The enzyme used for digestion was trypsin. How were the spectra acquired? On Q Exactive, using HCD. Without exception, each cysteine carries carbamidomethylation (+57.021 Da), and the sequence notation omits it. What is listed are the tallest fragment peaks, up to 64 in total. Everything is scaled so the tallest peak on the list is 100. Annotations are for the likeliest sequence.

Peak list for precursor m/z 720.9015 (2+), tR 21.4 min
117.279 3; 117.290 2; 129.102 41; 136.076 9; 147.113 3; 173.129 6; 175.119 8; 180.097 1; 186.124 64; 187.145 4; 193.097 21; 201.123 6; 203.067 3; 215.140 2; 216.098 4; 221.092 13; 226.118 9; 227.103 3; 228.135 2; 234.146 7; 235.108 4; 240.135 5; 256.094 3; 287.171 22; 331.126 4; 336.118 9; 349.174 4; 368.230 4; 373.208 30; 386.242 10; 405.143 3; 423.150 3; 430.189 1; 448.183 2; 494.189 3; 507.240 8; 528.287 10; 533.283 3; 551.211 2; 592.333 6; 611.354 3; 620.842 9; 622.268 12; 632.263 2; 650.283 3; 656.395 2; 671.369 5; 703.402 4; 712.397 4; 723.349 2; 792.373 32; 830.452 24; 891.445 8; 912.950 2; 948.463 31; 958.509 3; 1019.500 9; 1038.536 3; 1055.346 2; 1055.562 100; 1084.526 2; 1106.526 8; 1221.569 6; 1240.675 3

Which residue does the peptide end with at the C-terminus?
R, arginine.

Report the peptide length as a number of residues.
The peptide has 13 residues.

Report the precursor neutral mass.
The m/z less the proton mass (1.00728), all multiplied by 2, is 1439.788 Da.

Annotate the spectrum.
y1 (175.12), y4 (533.28), y7 (830.45), y8 (958.51), y9 (1055.56), y9++ (528.29), y10++ (592.33), y11 (1240.68), y11++ (620.84), y12++ (671.37), b2 (201.12), b4 (386.24), b6 (611.35), y9-NH3 (1038.54), b3-H2O (240.14), b4-H2O (368.23), a2 (173.13), int. TGK (287.17)

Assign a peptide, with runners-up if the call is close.
VTGKPQPTVAWTR
Confidence in the match: 0.99
Another precursor seems to contribute: GYDSAGVAVDSADSK (2+, m/z 721.32): y1 (147.11), b2 (221.09), y2 (234.15), b3 (336.12), y3 (349.17), b4 (423.15), b5 (494.19), y5 (507.24), b6 (551.21), y6 (622.27), y8 (792.37), y9 (891.45), y10 (948.46), y11 (1019.50), y12 (1106.53)